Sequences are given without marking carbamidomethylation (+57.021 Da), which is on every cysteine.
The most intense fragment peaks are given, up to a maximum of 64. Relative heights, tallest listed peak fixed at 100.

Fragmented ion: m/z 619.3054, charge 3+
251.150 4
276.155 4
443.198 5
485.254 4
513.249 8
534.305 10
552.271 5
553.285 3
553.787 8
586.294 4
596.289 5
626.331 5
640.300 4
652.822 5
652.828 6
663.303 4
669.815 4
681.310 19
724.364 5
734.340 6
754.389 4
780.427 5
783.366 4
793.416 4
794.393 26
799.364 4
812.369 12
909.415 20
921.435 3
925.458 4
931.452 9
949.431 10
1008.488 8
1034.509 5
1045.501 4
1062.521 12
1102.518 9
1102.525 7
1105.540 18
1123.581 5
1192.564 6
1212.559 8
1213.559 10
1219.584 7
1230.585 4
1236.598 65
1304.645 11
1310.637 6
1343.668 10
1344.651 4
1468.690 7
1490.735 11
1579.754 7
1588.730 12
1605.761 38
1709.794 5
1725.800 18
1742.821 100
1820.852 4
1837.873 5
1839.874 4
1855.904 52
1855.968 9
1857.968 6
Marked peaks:
ion	m/z
y14	1742.821
prec	1855.904
y13	1605.761
y6	794.393
y5	681.310
y14-NH3	1725.800
b9	1062.521
y13-NH3	1588.730
y12	1490.735
b11	1304.645
y10-NH3	1213.559
y11	1343.668
y7	931.452
y9	1102.518
b4	513.249
y10-H2O	1212.559
b14	1709.794
y4	552.271
b5	626.331
b11++	652.822
y2	276.155
y8	1045.501
b2	251.150
b6	754.389
b8	925.458
a4	485.254
y10	1230.585
y5-H2O	663.303
Proposed peptide: IHDFLQGNHIEFEEK
Certainty: 0.99
Mods: none
Calculated mass: 1854.8901 Da
Explained intensity: 58%
Bonds covered: 13 of 14
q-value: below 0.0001
Species: Chryseobacterium nematophagum
Stretches of unproven order: F12-E13

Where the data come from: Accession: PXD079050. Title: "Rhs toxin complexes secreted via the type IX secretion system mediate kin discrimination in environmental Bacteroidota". The sample originates from Chryseobacterium nematophagum. Sample conditions: material: culture supernatant (secreted proteins); time: overnight culture; extract: TCA precipitation. The proteins had been digested by trypsin. The instrument in this experiment was timsTOF HT.